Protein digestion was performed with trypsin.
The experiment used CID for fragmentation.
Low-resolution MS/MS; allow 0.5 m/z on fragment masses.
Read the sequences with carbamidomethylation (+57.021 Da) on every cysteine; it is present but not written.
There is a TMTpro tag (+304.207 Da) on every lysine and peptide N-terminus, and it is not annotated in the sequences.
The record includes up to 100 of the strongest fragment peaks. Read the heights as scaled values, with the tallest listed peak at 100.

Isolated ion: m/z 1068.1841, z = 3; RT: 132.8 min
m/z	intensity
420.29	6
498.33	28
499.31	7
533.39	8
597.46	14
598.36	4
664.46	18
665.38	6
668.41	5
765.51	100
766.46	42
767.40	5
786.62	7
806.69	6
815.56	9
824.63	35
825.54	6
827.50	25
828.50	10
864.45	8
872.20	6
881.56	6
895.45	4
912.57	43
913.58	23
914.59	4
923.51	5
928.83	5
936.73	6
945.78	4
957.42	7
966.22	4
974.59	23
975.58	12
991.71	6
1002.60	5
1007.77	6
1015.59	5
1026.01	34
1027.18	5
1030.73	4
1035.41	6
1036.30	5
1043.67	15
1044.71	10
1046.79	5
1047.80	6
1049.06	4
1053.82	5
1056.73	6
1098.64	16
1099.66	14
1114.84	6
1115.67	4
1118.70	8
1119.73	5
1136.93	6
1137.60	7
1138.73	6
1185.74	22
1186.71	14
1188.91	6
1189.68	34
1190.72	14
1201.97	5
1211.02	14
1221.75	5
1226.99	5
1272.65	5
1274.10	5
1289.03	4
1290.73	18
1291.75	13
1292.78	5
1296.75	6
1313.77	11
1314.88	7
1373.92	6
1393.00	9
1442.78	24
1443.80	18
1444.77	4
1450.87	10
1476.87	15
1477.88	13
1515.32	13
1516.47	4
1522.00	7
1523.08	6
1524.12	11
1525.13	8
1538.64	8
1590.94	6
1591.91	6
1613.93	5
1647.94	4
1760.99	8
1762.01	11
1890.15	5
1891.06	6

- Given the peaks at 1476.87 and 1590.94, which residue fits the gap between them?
  The two peaks differ by 114.07; this matches asparagine (N), residue mass 114.04.

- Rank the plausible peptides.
  DLMYFSGATGENGIEQSWFPAVGHER (confidence 0.99)

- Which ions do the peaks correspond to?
  b1	420.29
y4	498.33
y4 isotope	499.31
b2	533.39
y5	597.46
y5 isotope	598.36
b3	664.46
b3 isotope	665.38
y6	668.41
y7	765.51
y7 isotope	766.46
b13-H2O^2+	815.56
b13^2+	824.63
b4	827.50
b4 isotope	828.50
y8	912.57
y8 isotope	913.58
b5	974.59
b5 isotope	975.58
y18^2+	1007.77
y9	1098.64
y9 isotope	1099.66
b7	1118.70
b7 isotope	1119.73
y10	1185.74
y10 isotope	1186.71
b8	1189.68
b8 isotope	1190.72
b9-H2O	1272.65
b9	1290.73
b9 isotope	1291.75
y11-NH3	1296.75
y11	1313.77
y11 isotope	1314.88
y12	1442.78
y12 isotope	1443.80
b11	1476.87
b11 isotope	1477.88
b12	1590.94
b12 isotope	1591.91
b13	1647.94
b14	1760.99
b14 isotope	1762.01